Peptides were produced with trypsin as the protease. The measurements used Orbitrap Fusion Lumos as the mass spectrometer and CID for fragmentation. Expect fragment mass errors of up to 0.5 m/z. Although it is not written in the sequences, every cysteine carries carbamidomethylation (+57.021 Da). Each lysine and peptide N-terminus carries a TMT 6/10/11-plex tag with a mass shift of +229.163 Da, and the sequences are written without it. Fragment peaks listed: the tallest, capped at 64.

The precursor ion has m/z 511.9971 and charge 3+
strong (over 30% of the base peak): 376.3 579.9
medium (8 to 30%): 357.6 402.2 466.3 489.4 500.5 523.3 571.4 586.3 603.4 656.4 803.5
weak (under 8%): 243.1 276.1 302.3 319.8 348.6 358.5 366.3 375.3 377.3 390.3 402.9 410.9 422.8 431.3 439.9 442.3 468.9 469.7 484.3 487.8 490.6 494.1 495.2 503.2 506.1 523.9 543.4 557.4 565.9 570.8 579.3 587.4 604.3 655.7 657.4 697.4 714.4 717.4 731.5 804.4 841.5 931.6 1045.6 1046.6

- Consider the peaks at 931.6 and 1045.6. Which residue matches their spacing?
  Between the peaks lies a gap of 114.0, matching asparagine (N), for which the residue mass is 114.0.

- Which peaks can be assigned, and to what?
  y1	376.3
y2	489.4
y3	603.4
y3²⁺	302.3
y4	731.5
y4²⁺	366.3
y5²⁺	439.9
b4	656.4
b5	803.5
b5²⁺	402.2
b6	931.6
b6²⁺	466.3
b7	1045.6
b7²⁺	523.3
b8²⁺	579.9
y3-NH3	586.3
y4-NH3	714.4
precursor-H2O³⁺	506.1
y1 isotope	377.3
y2 isotope	490.6
y3-NH3 isotope	587.4
y3 isotope	604.3
b4 isotope	657.4
b5 isotope	804.4
b7 isotope	1046.6

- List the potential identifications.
  VLTLFQNIK
Conf.: 99%
Also possible: n/a

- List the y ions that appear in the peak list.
  y1, y2, y3, y4 and y5.